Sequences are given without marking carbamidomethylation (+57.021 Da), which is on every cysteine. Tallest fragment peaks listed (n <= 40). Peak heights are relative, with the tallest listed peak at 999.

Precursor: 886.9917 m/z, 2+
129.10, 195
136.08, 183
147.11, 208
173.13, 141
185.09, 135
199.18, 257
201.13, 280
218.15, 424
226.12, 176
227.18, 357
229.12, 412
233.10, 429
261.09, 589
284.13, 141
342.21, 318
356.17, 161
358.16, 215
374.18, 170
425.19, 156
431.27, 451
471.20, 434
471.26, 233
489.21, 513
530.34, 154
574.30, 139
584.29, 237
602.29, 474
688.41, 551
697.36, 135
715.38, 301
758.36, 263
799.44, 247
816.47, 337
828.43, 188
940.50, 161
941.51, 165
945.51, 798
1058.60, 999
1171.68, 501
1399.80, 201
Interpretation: EMIDLLLEQGTVNVAK [99%]
Molecular formula: C77H133N19O26S; Cleavages seen: 12 of 15; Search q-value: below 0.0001; Protein match: DNA mismatch repair protein MutL (mutL, A0AAW8R8T0); Protein positions: 578-593; Taxon: Carnobacterium divergens; Order not fixed by the main ion series: E1-M2, G10-T11, N13-V14
Ion assignments:
- 147.11: y1
- 218.15: y2
- 431.27: y4
- 530.34: y5
- 688.41: y7
- 816.47: y8
- 945.51: y9
- 1058.60: y10
- 1171.68: y11
- 1399.80: y13
- 261.09: b2
- 374.18: b3
- 489.21: b4
- 602.29: b5
- 715.38: b6
- 129.10: y1-H2O
- 201.13: y2-NH3
- 799.44: y8-NH3
- 356.17: b3-H2O
- 471.20: b4-H2O
- 584.29: b5-H2O
- 233.10: a2
- 574.30: a5
- 199.18: internal-LL-CO
- 227.18: internal-LL
- 229.12: internal-ID
- 342.21: internal-IDL

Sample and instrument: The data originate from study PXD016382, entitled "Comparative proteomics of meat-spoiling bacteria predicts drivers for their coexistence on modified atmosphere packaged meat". Conditions of this sample: material: bacterial cells; medium: meat simulation medium; time: exponential growth phase. The protease here was trypsin. These are HCD spectra acquired on Q Exactive HF-X.